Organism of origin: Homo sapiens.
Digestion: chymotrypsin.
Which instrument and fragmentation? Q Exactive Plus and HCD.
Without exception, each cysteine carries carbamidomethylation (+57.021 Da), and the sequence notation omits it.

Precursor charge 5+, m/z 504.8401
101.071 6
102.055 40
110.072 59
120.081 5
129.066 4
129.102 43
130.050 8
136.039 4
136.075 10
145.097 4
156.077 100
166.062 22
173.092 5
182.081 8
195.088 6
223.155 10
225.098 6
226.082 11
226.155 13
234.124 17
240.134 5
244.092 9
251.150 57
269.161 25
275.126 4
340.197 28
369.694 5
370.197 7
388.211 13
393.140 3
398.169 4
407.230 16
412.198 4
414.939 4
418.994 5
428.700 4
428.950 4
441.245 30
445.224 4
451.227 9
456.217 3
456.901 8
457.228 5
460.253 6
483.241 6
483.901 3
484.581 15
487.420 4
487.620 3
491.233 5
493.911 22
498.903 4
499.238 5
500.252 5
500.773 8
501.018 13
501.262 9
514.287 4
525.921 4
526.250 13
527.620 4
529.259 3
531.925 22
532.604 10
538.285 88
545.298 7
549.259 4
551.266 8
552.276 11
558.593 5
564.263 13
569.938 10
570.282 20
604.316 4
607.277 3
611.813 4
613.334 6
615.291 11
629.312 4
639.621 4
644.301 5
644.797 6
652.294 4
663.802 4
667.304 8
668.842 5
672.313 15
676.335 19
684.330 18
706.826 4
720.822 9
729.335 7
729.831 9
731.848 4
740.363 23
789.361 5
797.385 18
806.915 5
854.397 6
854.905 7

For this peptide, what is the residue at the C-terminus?
Histidine [H].

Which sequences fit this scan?
- IHHGPSHSRVNEQNNENETALH - 99%

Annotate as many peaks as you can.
[(101.071, "imm. Q"), (102.055, "imm. E"), (110.072, "imm. H"), (145.097, "TA-CO internal"), (156.077, "y_1"), (173.092, "TA internal"), (195.088, "HG internal"), (223.155, "a_2"), (225.098, "SH internal"), (226.082, "NE-H2O internal"), (244.092, "NE internal"), (251.150, "b_2"), (269.161, "y_2"), (275.126, "HH internal"), (340.197, "y_3"), (370.197, "b_10(3+)"), (388.211, "b_3"), (441.245, "y_4"), (451.227, "b_12(3+)"), (493.911, "b_13(3+)"), (531.925, "b_14(3+)"), (552.276, "y_5-H2O"), (569.938, "b_15(3+)"), (570.282, "y_5"), (611.813, "b_11(2+)"), (629.312, "b_6"), (667.304, "y_6-NH3"), (676.335, "b_12(2+)"), (684.330, "y_6"), (731.848, "b_13-NH3(2+)"), (740.363, "b_13(2+)"), (797.385, "b_14(2+)")]

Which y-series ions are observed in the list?
y1, y2, y3, y4, y5 and y6.

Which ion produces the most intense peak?
m/z 156.077 = y_1; the last residue (H), charge 1+.

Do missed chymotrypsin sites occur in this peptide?
The sequence shows 1: after L21.